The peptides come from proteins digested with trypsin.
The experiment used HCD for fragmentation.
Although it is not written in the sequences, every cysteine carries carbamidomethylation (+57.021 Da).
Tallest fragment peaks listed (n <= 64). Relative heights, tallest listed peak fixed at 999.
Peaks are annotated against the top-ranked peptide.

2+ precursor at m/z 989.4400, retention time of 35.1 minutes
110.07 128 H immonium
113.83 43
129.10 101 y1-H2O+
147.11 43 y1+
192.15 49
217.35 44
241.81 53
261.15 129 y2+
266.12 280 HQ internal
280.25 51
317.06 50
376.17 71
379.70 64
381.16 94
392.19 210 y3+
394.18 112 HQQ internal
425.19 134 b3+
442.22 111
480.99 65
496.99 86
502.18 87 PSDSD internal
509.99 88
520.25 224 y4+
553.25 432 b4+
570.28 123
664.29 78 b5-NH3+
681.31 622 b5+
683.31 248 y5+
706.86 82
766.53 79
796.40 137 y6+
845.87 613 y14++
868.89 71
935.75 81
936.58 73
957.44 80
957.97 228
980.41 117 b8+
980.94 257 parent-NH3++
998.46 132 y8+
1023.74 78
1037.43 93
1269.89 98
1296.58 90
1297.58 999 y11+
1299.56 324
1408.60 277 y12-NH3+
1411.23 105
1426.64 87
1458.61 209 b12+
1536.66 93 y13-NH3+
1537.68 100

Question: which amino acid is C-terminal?
The residue is lysine (K).

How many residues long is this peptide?
A total of 16 residues.

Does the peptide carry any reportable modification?
Nope.

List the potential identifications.
WTHQQPSDSDLYQMNK
Assignment confidence: firm, 99%

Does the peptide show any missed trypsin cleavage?
No missed sites.

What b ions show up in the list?
b3, b4, b5, b8 and b12.

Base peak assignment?
The ion y11+ accounts for m/z 1297.58: the last 11 residues (PSDSDLYQMNK), charge 1+.

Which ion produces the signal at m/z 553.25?
The peak at m/z 553.25 comes from b4+, that is, the first 4 residues (WTHQ), charge 1+.